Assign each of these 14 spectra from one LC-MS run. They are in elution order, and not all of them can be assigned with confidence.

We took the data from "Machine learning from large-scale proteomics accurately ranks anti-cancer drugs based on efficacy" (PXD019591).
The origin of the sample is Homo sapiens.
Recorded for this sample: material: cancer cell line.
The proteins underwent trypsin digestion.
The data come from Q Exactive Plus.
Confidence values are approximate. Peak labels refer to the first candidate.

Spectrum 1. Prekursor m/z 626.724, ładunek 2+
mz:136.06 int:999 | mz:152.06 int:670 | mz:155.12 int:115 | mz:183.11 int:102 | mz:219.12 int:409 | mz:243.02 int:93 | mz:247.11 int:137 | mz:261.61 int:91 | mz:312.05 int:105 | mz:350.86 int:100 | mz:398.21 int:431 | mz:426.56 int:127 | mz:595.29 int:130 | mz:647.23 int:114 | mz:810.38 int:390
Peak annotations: b2-64 (183.11), a2 (219.12), b2 (247.11), y4-98 (398.21)
Peptide call: M[Oxidation]VS[Phospho]QSQPGS[Phospho]R [45%] / M[Oxidation]VSQS[Phospho]QPGS[Phospho]R [15%]
Too few site-determining ions to place the modification firmly.

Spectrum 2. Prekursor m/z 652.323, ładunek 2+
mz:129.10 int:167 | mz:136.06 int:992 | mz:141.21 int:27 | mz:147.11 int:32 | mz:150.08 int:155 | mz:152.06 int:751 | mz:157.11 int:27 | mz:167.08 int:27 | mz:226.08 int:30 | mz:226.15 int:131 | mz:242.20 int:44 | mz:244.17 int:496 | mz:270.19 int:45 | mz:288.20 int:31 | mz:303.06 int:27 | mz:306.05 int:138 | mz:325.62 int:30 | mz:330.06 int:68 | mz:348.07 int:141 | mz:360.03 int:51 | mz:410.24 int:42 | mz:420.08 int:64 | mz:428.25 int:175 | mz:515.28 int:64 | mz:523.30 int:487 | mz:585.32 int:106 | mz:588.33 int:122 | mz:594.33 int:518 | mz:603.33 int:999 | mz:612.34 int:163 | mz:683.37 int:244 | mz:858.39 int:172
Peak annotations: y1-18 (129.10), y1 (147.11), y2-18 (226.15), a2 (242.20), y2 (244.17), b2 (270.19), y4-18 (410.24), y4 (428.25), y5 (515.28), b5-98 (523.30), parent-98(2+) (603.33), y7 (683.37), b8-18 (858.39)
Peptide call: RLPSS[Phospho]PASPSPK [80%] / RLPS[Phospho]SPASPSPK [20%]
Too few site-determining ions to place the modification firmly.

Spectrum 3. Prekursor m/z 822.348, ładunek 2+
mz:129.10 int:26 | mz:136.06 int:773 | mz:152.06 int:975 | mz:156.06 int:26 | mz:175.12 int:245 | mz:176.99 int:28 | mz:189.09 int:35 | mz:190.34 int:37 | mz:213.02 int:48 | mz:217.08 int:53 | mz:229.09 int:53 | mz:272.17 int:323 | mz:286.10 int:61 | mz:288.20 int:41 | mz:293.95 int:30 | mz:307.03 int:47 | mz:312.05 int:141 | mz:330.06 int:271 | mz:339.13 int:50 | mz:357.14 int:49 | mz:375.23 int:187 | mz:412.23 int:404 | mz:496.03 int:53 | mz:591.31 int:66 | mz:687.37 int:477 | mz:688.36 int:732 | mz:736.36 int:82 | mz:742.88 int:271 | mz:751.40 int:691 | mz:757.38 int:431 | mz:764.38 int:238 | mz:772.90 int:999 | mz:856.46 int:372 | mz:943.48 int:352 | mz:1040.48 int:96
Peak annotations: y1 (175.12), a2 (189.09), b2 (217.08), b3-18 (286.10), y2 (288.20), b4-18 (357.14), y3 (375.23), y5 (591.31), y6 (688.36), y7-98 (757.38), y8-98 (856.46), y9-98 (943.48)
Peptide call: ESSANNSVS[Phospho]PSESLR [99%]

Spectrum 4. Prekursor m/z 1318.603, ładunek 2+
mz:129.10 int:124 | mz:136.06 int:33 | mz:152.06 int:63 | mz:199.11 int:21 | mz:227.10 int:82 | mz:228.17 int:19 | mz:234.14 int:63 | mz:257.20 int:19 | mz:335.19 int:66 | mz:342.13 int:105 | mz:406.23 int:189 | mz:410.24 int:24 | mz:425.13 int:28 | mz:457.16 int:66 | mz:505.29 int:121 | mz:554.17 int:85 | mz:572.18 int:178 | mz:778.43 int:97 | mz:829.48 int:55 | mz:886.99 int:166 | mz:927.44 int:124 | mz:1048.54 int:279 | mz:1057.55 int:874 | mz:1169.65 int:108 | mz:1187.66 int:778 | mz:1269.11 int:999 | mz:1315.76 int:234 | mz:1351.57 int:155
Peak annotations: y1-18 (129.10), internal-PE-28 (199.11), internal-PE (227.10), internal-VK (228.17), y2 (234.14), internal-KK (257.20), y3 (335.19), internal-DPE (342.13), y4 (406.23), internal-PALQ (410.24), b4-98 (425.13), internal-DPED (457.16), y5 (505.29), internal-PEDDD (572.18), y8 (778.43), y16(2+) (829.48), y17(2+) (886.99), y20-18(2+) (1048.54), y20(2+) (1057.55), y12-18 (1169.65), y12 (1187.66), y13 (1315.76), b12-98 (1351.57)
Peptide call: [Gln->pyro-Glu]-QES[Phospho]DPEDDDVKKPALQSSVVATSK [90%]

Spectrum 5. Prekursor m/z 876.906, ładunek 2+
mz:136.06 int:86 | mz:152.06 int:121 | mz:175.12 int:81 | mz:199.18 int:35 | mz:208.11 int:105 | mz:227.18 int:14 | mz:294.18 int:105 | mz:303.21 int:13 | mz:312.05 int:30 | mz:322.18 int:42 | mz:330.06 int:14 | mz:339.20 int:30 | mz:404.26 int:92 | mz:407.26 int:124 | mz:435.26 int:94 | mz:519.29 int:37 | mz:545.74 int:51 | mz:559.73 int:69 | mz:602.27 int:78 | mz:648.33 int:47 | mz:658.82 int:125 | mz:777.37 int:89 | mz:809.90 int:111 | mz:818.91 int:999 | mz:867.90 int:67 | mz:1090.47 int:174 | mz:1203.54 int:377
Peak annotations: y1 (175.12), internal-LL-28 (199.18), b2-18 (208.11), internal-LL (227.18), y2 (303.21), b3-17 (322.18), b3 (339.20), y3 (404.26), b4-17 (435.26), y4 (519.29), y9-98(2+) (545.74), y10-98(2+) (602.27), y5 (648.33), y11-98(2+) (658.82), y6 (777.37), parent-18(2+) (867.90), y9-98 (1090.47), y10-98 (1203.54)
Peptide call: QPLLLS[Phospho]EDEEDTKR [99%]

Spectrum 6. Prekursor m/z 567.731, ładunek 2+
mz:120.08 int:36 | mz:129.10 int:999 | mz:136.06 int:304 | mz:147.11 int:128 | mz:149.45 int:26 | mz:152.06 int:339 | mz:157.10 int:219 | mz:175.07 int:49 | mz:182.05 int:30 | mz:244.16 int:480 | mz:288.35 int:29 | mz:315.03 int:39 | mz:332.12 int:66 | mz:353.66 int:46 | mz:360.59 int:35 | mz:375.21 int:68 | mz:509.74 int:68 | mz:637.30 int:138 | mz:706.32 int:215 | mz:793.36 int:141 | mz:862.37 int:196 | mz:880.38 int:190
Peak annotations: imm(F) (120.08), a2 (129.10), y1 (147.11), b2 (157.10), internal-SS (175.07), y2 (244.16), y6-98(2+) (353.66), y3 (375.21), y5 (637.30), y6-98 (706.32), y7-98 (793.36), y8-98 (880.38)
Peptide call: GVSSS[Phospho]FDMPK [95%]

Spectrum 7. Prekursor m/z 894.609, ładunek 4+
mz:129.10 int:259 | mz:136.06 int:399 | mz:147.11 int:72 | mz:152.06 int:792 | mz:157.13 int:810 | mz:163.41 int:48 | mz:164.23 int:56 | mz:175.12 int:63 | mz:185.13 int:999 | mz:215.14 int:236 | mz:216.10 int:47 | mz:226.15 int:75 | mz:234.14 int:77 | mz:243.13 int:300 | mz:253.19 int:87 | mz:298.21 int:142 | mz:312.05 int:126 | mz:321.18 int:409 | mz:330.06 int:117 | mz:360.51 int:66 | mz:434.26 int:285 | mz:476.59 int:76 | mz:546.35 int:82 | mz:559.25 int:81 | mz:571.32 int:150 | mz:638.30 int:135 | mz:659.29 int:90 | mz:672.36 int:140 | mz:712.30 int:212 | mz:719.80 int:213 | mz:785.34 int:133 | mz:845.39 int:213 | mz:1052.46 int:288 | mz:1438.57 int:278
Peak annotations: y1-18 (129.10), y1 (147.11), a2 (157.13), b2 (185.13), internal-LE-28 (215.14), y2 (234.14), internal-LE (243.13), b3 (298.21), y3 (321.18), y4 (434.26), y5 (571.32), y12(2+) (659.29), y6 (672.36)
Peptide call: IALESEGRPEEQM[Oxidation]ES[Phospho]DNC[Carbamidomethyl]SGGDDDWTHLSSK [35%] / IALESEGRPEEQM[Oxidation]ESDNC[Carbamidomethyl]S[Phospho]GGDDDWTHLSSK [30%] / IALES[Phospho]EGRPEEQM[Oxidation]ESDNC[Carbamidomethyl]SGGDDDWTHLSSK [25%]
Too few site-determining ions to place the modification firmly.

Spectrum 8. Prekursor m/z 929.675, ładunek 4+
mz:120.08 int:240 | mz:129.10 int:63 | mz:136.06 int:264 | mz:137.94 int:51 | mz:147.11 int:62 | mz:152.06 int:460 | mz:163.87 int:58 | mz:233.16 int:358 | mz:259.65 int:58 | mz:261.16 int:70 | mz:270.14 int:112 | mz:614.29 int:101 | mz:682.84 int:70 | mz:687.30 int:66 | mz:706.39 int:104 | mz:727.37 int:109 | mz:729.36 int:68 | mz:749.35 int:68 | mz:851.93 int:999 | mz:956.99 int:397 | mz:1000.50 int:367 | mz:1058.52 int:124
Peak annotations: imm(F) (120.08), y1-18 (129.10), y1 (147.11), a2 (233.16), b2 (261.16), y5 (614.29), y6 (727.37), y16(2+) (851.93), y18(2+) (956.99), y19(2+) (1000.50)
Peptide call: FLS[Phospho]AQSHSTS[Phospho]PQGLDSPLPLEGSGAHQVLHNESK [15%] / FLSAQS[Phospho]HSTS[Phospho]PQGLDSPLPLEGSGAHQVLHNESK [10%] / FLSAQSHS[Phospho]TS[Phospho]PQGLDSPLPLEGSGAHQVLHNESK [10%] / FLSAQSHST[Phospho]S[Phospho]PQGLDSPLPLEGSGAHQVLHNESK [5%]
Too few site-determining ions to place the modification firmly.

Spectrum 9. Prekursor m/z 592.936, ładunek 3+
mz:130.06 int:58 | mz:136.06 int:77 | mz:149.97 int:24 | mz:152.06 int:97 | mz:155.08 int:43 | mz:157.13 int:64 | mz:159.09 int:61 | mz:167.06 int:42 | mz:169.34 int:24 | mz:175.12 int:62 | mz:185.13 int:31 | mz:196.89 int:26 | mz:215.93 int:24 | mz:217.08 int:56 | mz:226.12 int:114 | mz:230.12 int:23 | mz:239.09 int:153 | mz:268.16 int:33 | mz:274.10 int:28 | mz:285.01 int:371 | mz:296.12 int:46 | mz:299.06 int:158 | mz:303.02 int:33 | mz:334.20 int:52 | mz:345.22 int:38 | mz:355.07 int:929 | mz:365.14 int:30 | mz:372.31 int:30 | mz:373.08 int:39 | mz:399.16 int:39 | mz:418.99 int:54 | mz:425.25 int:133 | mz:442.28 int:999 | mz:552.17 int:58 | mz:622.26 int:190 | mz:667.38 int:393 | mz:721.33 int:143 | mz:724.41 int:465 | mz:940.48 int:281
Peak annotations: internal-GP (155.08), y1 (175.12), internal-SE (217.08), internal-PQ (226.12), internal-PGL (268.16), internal-SEG (274.10), y6(2+) (334.20), y3 (345.22), internal-PDW (399.16), y4-17 (425.25), y4 (442.28), b5 (552.17), y6 (667.38), y7 (724.41), y9 (940.48)
Peptide call: AST[Phospho]PDWVSEGPQPGLR [55%] / AS[Phospho]TPDWVSEGPQPGLR [35%]
Too few site-determining ions to place the modification firmly.

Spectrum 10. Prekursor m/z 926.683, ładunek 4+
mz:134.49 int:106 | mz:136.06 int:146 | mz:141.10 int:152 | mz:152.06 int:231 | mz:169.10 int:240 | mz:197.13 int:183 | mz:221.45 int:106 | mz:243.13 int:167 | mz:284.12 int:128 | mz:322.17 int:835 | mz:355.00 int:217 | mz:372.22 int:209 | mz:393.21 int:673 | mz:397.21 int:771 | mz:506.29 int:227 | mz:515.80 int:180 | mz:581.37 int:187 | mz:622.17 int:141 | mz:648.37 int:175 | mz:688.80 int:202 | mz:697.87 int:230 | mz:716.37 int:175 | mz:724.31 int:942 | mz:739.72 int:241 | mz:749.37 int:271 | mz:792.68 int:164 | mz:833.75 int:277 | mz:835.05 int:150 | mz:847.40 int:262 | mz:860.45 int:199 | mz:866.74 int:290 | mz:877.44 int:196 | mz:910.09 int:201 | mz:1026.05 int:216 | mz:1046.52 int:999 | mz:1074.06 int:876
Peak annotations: a2 (197.13), internal-GPE (284.12), b3 (322.17), y3 (372.22), b4 (393.21), internal-PALD (397.21), b5 (506.29), y12-98(2+) (648.37), b9-18 (860.45), y20-98(2+) (1074.06)
Peptide call: [Gln->pyro-Glu]-QLPALDGSLMGPES[Phospho]PPAQEEEAPVS[Phospho]PHKKPAPQK [45%] / [Gln->pyro-Glu]-QLPALDGS[Phospho]LMGPESPPAQEEEAPVS[Phospho]PHKKPAPQK [15%]
Too few site-determining ions to place the modification firmly.

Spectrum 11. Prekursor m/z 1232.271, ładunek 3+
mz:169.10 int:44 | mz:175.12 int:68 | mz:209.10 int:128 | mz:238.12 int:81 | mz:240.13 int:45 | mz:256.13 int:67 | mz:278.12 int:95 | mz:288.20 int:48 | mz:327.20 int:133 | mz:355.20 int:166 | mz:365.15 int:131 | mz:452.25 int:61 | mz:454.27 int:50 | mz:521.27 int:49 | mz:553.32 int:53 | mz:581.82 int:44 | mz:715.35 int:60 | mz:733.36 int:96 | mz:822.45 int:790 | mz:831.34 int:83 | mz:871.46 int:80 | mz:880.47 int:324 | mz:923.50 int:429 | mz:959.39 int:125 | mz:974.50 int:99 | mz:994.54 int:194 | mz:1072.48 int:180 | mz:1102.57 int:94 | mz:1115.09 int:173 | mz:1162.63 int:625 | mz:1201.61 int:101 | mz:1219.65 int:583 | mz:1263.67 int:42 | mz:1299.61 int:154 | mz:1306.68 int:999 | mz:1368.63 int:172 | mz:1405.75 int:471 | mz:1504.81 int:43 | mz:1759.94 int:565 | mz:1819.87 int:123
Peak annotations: internal-PA (169.10), y1 (175.12), b2 (209.10), internal-PAS-18 (238.12), internal-PAA (240.13), internal-PAS (256.13), b3-18 (278.12), y2 (288.20), internal-PTGV (355.20), b4-98 (365.15), internal-PTGVV (454.27), y4 (553.32), y11(2+) (581.82), b8-98 (733.36), y7 (822.45), b8 (831.34), y18-18(2+) (871.46), y18(2+) (880.47), y8 (923.50), b9 (959.39), b10-98 (974.50), y9 (994.54), b10 (1072.48), b12-98 (1102.57), y23(2+) (1115.09), y11 (1162.63), y12 (1219.65), b13 (1299.61), y13 (1306.68), b14-98 (1368.63), y14 (1405.75), y15 (1504.81), y18 (1759.94)
Peptide call: AHSS[Phospho]PASLQLGAVS[Phospho]PGTLTPTGVVSGPAATPTAQHLR [70%] / AHS[Phospho]SPASLQLGAVS[Phospho]PGTLTPTGVVSGPAATPTAQHLR [20%] / AHSSPAS[Phospho]LQLGAVS[Phospho]PGTLTPTGVVSGPAATPTAQHLR [5%]
Too few site-determining ions to place the modification firmly.

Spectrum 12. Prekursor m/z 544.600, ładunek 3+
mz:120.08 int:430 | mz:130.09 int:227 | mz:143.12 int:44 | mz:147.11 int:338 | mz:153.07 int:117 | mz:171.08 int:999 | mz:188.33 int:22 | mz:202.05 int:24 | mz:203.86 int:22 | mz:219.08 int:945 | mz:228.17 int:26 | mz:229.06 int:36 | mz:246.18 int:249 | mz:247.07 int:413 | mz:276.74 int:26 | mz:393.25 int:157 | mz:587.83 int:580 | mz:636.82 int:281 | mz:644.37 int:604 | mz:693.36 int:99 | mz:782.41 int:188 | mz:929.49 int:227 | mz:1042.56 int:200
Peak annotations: imm(F) (120.08), y1-17 (130.09), y1 (147.11), a2 (219.08), y2-18 (228.17), b2-18 (229.06), y2 (246.18), b2 (247.07), y3 (393.25), y11-98(2+) (587.83), y11(2+) (636.82), y12-98(2+) (644.37), y12(2+) (693.36)
Peptide call: DMLGSLRDS[Phospho]ALFVK [50%] / DMLGS[Phospho]LRDSALFVK [40%]
Too few site-determining ions to place the modification firmly.

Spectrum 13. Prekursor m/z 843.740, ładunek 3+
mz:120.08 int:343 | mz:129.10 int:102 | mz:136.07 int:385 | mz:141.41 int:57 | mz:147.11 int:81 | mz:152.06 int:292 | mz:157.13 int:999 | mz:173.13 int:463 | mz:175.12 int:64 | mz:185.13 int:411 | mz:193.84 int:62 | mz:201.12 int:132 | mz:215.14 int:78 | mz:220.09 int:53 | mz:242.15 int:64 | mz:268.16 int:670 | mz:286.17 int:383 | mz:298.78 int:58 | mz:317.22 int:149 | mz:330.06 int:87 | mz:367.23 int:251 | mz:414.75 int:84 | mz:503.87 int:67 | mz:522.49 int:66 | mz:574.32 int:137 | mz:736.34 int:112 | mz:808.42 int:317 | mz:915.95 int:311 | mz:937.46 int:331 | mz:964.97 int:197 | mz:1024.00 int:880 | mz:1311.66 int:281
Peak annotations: imm(F) (120.08), y1-18 (129.10), y1 (147.11), a2 (157.13), internal-TV-28 (173.13), b2 (185.13), internal-TV (201.12), internal-IT (215.14), b3-18 (268.16), b3 (286.17), y3 (317.22), b4-18 (367.23), y5 (574.32), y7 (808.42), y16(2+) (915.95), y8 (937.46), y18-98(2+) (1024.00), y11 (1311.66)
Peptide call: AITVFS[Phospho]PDGHLFQVEYAQEAVK [90%]

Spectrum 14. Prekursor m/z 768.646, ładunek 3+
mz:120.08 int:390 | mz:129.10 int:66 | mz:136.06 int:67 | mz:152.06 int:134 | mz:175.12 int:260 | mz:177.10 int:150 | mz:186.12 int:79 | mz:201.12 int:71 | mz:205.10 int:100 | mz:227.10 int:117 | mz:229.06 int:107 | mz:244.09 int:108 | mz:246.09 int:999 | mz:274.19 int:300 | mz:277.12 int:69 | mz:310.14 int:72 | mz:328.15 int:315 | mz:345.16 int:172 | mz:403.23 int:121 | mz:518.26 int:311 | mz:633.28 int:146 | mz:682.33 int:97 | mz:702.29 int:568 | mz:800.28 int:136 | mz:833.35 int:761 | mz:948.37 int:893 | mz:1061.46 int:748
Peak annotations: y1 (175.12), internal-PE (227.10), b2-17 (229.06), internal-NE (244.09), b2 (246.09), y2 (274.19), internal-PET-18 (310.14), internal-PET (328.15), b3 (345.16), y3 (403.23), y4 (518.26), y5 (633.28), y6 (800.28), y7-98 (833.35), y8-98 (948.37), y9-98 (1061.46)
Peptide call: MNVPETMNEVLDMS[Phospho]DDEVR [99%]